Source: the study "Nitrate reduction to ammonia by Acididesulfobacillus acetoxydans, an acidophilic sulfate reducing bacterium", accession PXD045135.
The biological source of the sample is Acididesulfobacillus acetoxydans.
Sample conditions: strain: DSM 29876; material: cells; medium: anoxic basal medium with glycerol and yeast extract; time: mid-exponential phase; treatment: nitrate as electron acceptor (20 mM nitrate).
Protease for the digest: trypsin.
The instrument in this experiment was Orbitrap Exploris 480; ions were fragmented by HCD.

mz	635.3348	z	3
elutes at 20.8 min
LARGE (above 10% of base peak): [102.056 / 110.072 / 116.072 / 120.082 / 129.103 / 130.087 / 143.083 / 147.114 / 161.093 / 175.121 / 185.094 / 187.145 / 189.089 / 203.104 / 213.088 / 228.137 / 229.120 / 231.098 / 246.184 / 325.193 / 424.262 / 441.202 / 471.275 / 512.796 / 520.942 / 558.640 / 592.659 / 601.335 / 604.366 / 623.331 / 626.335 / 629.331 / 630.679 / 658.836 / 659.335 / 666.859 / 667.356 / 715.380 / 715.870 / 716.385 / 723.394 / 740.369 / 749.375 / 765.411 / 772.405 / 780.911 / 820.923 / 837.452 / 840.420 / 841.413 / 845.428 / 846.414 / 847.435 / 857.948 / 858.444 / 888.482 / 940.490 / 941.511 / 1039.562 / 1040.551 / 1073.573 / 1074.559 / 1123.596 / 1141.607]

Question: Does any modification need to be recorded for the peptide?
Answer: None to report.

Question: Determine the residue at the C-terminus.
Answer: Lysine, K.

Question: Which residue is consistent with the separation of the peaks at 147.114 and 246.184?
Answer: Here the gap is 99.070, a match for valine (V) with its residue mass of 99.068.

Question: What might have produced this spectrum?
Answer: ETIDLMKEEGLRDQVK (0.99)

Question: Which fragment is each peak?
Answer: 102.056 is a1 | 129.103 is y1-H2O | 130.087 is y1-NH3 | 147.114 is y1 | 203.104 is a2 | 213.088 is b2-H2O | 231.098 is b2 | 246.184 is y2 | 441.202 is b4-H2O | 520.942 is y13³⁺ | 558.640 is y14³⁺ | 601.335 is y10²⁺ | 629.331 is precursor-H2O³⁺ | 666.859 is y11²⁺ | 667.356 is y11²⁺ M+1 | 723.394 is y12²⁺ | 772.405 is y13-NH3²⁺ | 780.911 is y13²⁺ | 837.452 is y14²⁺ | 1073.573 is y9